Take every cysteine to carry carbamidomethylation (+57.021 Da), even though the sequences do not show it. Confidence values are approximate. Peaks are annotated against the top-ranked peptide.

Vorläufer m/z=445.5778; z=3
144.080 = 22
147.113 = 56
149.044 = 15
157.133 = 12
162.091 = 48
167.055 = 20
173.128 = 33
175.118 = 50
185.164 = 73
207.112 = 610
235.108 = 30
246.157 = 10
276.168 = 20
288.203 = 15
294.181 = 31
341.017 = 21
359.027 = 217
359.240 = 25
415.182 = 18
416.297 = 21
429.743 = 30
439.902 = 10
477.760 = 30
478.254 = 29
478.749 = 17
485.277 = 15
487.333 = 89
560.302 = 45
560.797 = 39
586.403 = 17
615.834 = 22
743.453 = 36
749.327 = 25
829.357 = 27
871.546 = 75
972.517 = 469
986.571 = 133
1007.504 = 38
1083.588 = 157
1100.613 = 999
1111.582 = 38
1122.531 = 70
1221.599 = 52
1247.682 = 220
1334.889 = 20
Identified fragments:
* 147.113 = y1
* 416.297 = y3
* 487.333 = y4
* 586.403 = y5
* 871.546 = y7
* 986.571 = y8
* 1100.613 = y9
* 1247.682 = y10
* 235.108 = b2
* 749.327 = b6
* 485.277 = y8-NH3++
* 1083.588 = y9-NH3
* 615.834 = y10-NH3++
* 207.112 = a2
* 439.902 = precursor-NH3+++
Best candidate: SFNDREVAIRK
ID confidence: very high
Molecular formula: C57H95N19O18; Calculated monoisotopic mass: 1333.7102 Da; Intensity explained: 61%; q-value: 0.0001; Protein: DUF4362 domain-containing protein (y62h9a.4, Q9XWT4); Taxon: Caenorhabditis elegans; Order taken from the database: R5-E6, I9-R10

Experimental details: The sample material stems from Caenorhabditis elegans. The proteins were cleaved with trypsin. The mass spectrometer used for acquisition was Q Exactive. Multiply charged fragments may be listed at their singly charged m/z, since the data were charge-deconvoluted.